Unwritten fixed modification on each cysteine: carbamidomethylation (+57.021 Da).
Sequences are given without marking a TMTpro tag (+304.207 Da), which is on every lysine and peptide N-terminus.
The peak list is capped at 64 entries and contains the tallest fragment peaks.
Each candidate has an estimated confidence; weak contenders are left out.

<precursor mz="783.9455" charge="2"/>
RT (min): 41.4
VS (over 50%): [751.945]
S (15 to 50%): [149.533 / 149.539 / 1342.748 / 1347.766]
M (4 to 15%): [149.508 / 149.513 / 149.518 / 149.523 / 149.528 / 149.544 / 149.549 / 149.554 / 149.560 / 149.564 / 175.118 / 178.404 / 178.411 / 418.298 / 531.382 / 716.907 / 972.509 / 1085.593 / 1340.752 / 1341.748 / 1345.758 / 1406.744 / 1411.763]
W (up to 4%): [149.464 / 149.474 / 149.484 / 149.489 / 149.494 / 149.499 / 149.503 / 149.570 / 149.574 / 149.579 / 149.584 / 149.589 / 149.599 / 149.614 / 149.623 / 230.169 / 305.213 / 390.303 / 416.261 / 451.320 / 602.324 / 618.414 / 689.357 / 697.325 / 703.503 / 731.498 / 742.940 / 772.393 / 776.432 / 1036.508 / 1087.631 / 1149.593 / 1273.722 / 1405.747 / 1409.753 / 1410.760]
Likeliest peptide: LISLM[+15.9949]SGELQR
Match confidence: 90%
Runners-up: none close
Monoisotopic mass: 1565.8772 Da
Mass error: -0.5 ppm
Intensity explained: 37%
Bond coverage: 8 of 10
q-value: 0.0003
Order not shown by the fragments: G7-E8, L9-Q10
Matched peaks:
| m/z | ion |
|---|---|
| 175.118 | y1 |
| 416.261 | y3 |
| 602.324 | y5 |
| 689.357 | y6 |
| 1036.508 | y9 |
| 1149.593 | y10 |
| 418.298 | b1 |
| 531.382 | b2 |
| 618.414 | b3 |
| 731.498 | b4 |
| 772.393 | y7-CH4SO |
| 972.509 | y9-CH4SO |
| 1085.593 | y10-CH4SO |
| 1087.631 | b8-CH4SO |
| 390.303 | a1 |
| 703.503 | a4 |
| 751.945 | p-CH4SO++ |
| 305.213 | whole tag |

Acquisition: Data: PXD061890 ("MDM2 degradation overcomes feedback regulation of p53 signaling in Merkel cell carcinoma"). Organism: Homo sapiens. Digestion enzyme: trypsin. Peptides were fragmented with HCD and the spectra were recorded on Orbitrap Fusion Lumos.